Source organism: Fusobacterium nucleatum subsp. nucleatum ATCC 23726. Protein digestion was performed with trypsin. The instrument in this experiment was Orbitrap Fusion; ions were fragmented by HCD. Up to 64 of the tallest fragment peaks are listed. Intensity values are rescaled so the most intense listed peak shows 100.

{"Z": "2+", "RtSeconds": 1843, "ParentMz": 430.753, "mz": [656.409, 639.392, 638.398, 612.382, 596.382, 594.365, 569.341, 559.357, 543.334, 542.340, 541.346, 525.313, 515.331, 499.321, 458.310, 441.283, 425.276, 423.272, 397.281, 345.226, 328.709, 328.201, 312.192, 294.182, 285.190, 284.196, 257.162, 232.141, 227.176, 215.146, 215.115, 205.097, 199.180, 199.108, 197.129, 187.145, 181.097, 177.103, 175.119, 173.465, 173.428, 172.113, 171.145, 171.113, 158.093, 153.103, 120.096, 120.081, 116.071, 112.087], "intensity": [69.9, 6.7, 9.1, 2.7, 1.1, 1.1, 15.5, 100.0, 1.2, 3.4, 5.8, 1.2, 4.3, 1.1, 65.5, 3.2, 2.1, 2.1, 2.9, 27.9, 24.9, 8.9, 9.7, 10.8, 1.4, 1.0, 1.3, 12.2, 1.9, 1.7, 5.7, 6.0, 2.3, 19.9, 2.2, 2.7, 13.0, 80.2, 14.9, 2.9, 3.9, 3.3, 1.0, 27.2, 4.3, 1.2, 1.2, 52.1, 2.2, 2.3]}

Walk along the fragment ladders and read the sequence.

The precursor at m/z 430.753, charge 2+, has a neutral mass of 859.491 Da.

Start at 19.018 (water plus a proton) and follow the y series from the C-terminus:
y1 175.119: +156.101 = R
y2 232.141: +57.022 = G
y3 345.226: +113.085 = L/I
y4 458.310: +113.084 = L/I
y5 559.357: +101.047 = T
y6 656.409: +97.052 = P
Spacing between the final y ion and MH+: 204.09 = a gap, perhaps F + G

Together the steps give <204.09>PTLLGR, with each open stretch written as its mass. Mass does not tell L from I, so L stands for either.

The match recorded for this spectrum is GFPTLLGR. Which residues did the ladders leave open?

Gap 204.09 -> GF (204.090)
Total: 859.492 Da calculated, 859.491 Da from the precursor.

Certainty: 99%
Identified fragments:
y1	175.119
y2	232.141
y3	345.226
y4	458.310
y5	559.357
y6	656.409
y6²⁺	328.709
b2	205.097
y1-NH3	158.093
y2-NH3	215.115
y3-NH3	328.201
y4-NH3	441.283
y5-H2O	541.346
y6-H2O	638.398
a2	177.103
int(LG)	171.113
int(PT-H2O)	181.097
int(PT)	199.108
int(LL-CO)	199.180
int(LL)	227.176
int(LLG)	284.196
int(PTL-H2O)	294.182
int(PTL)	312.192
int(PTLL)	425.276
immonium R-NH3	112.087
immonium F	120.081